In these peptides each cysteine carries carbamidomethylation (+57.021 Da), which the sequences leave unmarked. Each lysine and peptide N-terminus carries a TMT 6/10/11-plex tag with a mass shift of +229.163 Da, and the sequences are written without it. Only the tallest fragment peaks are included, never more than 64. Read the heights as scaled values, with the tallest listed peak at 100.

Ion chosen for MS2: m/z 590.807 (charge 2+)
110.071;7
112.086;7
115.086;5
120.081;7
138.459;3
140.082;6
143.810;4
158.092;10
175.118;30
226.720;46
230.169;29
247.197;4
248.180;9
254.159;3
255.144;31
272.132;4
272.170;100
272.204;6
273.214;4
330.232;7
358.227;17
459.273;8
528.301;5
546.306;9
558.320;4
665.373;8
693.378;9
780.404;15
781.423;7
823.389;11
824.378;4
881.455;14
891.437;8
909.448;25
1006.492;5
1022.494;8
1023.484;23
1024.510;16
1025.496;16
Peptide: QTSFSEPR - confident
Modified residues: only the fixed ones | Theoretical neutral mass: 1179.6087 Da | Matched intensity: 66% | Bonds covered: 7 of 7 | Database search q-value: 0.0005 | Neutral mass: 1179.599 Da | Specificity: one end was not made by the enzyme
Explained peaks:
110.071;7 = n/a
112.086;7 = R-NH3 immonium
115.086;5 = n/a
120.081;7 = F immonium
138.459;3 = n/a
140.082;6 = n/a
143.810;4 = n/a
158.092;10 = y1-NH3
175.118;30 = y1
226.720;46 = n/a
230.169;29 = cleaved tag
247.197;4 = n/a
248.180;9 = n/a
254.159;3 = y2-H2O
255.144;31 = y2-NH3
272.132;4 = n/a
272.170;100 = y2
272.204;6 = n/a
273.214;4 = n/a
330.232;7 = a1
358.227;17 = b1
459.273;8 = b2
528.301;5 = n/a
546.306;9 = b3
558.320;4 = n/a
665.373;8 = a4
693.378;9 = b4
780.404;15 = b5
781.423;7 = n/a
823.389;11 = y7
824.378;4 = n/a
881.455;14 = a6
891.437;8 = b6-H2O
909.448;25 = b6
1006.492;5 = b7
1022.494;8 = n/a
1023.484;23 = n/a
1024.510;16 = n/a
1025.496;16 = n/a

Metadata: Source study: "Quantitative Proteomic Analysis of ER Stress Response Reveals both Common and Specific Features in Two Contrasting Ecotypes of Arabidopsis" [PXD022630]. Source organism: Arabidopsis thaliana. The study compares the proteome response to endoplasmic reticulum stress, induced by tunicamycin, in seedlings of two Arabidopsis ecotypes (Col and Ler) differing in stress sensitivity, with a bzip28 bzip60 double mutant in the Col background as a further control. Untreated and treated seedlings were analysed in three biological replicates using TMT isobaric labelling, so each run holds a mix of conditions. Sample details: material: whole seedlings. Peptides were produced with trypsin as the protease. Tandem mass spectra were obtained on Q Exactive by means of HCD fragmentation.